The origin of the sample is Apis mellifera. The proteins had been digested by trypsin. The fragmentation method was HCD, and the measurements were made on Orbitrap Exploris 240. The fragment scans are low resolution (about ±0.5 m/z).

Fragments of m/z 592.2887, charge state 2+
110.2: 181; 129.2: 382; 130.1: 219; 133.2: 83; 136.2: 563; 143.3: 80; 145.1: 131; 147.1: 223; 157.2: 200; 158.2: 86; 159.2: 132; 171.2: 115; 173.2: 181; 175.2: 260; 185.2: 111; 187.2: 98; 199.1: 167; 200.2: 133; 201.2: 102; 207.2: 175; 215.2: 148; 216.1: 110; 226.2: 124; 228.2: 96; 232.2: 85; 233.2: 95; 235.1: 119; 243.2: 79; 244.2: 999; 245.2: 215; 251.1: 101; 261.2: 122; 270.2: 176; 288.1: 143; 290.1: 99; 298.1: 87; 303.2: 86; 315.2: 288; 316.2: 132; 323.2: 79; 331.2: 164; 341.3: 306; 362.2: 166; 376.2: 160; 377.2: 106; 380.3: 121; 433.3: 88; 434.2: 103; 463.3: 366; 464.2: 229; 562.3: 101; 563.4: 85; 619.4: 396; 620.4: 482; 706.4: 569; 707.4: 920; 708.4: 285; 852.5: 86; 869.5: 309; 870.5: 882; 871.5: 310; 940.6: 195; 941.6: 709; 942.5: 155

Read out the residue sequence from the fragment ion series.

The precursor sits at m/z 592.2887 with charge 2+, so the neutral mass is 1182.563 Da.

y-ion series, C-terminus onward, starting at 19.018 (water plus a proton):
y1 175.2: +156.2 = R
y2 232.2: +57.0 = G
y4 376.2: +144.0 = possibly G + S
y5 463.3: +87.1 = S
y6 562.3: +99.0 = V
y7 619.4: +57.1 = G
y8 706.4: +87.0 = S
y9 869.5: +163.1 = Y
y10 940.6: +71.1 = A
End of the y ladder to MH+: 243.0 = possibly D + K/Q, or E + N, or G + W, or R + S

b series from the N-terminal end, starting value H+ (1.007):
b2 145.1: +144.1 = possibly G + S
b3 244.2: +99.1 = V
b4 315.2: +71.0 = A

Result: [144.1]VAYSGVS[144.0]GR, incomplete where a mass is shown.

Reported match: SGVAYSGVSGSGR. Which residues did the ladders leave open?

SG weighs 144.053, for the gap of 144.1.
GS weighs 144.053, for the gap of 144.0.
Its calculated mass is 1182.563 Da, and the precursor gives 1182.563.

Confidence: secure
Fragment matches: 136.2 = imm(Y), 145.1 = b2, 157.2 = y1-H2O, 175.2 = y1, 215.2 = y2-NH3, 226.2 = b3-H2O, 232.2 = y2, 244.2 = b3, 315.2 = b4, 376.2 = y4, 463.3 = y5, 562.3 = y6, 619.4 = y7, 706.4 = y8, 869.5 = y9, 940.6 = y10